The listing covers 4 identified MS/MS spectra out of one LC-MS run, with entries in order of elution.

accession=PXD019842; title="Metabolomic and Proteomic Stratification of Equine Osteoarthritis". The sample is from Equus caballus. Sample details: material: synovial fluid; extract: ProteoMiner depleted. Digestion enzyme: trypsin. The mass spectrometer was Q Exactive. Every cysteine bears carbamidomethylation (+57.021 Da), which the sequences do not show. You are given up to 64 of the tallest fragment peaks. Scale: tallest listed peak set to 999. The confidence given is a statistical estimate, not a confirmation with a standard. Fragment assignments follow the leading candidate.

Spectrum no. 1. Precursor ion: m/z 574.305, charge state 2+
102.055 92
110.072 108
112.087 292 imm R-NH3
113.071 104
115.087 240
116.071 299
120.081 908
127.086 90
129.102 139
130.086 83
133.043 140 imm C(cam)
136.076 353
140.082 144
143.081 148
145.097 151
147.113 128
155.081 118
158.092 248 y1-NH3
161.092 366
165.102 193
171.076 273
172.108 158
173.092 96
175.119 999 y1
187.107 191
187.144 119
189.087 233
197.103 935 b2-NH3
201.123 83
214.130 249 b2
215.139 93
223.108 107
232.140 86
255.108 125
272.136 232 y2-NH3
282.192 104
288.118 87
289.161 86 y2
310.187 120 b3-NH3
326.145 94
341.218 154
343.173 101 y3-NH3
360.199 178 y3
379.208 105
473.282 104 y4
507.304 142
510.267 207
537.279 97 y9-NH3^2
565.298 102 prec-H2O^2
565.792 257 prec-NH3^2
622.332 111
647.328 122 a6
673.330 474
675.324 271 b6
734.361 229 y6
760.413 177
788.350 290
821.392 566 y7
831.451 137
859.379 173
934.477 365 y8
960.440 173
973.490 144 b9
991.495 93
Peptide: GRISCTIANR
Match probability: 99%
Matched intensity: 43%
Backbone bonds with an ion: 7 of 9

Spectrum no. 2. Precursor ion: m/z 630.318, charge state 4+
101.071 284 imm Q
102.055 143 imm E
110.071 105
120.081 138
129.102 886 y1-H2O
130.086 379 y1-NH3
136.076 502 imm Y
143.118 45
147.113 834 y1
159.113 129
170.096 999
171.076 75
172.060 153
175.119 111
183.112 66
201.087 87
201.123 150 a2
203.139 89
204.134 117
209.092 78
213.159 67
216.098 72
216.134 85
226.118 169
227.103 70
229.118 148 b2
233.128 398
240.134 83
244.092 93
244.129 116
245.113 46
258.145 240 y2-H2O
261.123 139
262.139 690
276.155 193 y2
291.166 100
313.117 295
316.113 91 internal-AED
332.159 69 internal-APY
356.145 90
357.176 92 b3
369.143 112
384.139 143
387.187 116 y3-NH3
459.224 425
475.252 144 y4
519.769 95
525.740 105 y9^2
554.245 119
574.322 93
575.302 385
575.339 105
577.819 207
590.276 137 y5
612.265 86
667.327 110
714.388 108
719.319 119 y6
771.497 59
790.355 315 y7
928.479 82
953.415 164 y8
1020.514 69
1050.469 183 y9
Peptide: IDQSVEQLRSQLAPYAEDAQEK
Match probability: 90%
Matched intensity: 43%
Backbone bonds with an ion: 10 of 21

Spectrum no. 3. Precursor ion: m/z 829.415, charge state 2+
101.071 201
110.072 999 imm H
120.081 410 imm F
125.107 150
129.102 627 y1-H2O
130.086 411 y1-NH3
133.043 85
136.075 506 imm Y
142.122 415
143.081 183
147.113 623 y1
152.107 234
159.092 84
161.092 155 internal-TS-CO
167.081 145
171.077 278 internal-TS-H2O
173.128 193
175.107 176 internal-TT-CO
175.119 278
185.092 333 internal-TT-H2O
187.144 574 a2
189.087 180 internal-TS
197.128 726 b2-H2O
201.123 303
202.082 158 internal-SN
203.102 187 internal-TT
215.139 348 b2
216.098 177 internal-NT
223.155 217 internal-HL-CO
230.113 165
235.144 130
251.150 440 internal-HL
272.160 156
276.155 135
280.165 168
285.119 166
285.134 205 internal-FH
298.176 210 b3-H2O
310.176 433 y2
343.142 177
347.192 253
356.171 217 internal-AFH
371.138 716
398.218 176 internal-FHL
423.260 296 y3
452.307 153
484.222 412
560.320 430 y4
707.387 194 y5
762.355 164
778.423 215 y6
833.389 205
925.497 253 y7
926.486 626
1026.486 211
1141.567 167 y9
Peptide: LTTSNTDFAFHLYK
Match probability: 99%
Matched intensity: 63%
Backbone bonds with an ion: 9 of 13

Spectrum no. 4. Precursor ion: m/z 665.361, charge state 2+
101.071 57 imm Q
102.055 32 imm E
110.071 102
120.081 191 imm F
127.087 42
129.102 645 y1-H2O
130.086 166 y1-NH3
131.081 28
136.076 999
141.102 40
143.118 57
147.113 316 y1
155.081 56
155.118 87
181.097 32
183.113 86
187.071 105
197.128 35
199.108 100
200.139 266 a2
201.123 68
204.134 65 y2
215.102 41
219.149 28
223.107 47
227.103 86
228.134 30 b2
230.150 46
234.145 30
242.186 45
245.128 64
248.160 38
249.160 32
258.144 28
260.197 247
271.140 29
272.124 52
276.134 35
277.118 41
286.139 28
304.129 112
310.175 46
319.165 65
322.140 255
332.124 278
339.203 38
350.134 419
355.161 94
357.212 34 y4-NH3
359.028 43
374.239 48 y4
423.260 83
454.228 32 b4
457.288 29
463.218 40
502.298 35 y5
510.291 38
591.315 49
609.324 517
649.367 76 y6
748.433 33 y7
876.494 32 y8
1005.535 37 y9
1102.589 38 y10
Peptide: NLPEQVFQGLGK
Match probability: 99%
Matched intensity: 30%
Backbone bonds with an ion: 9 of 11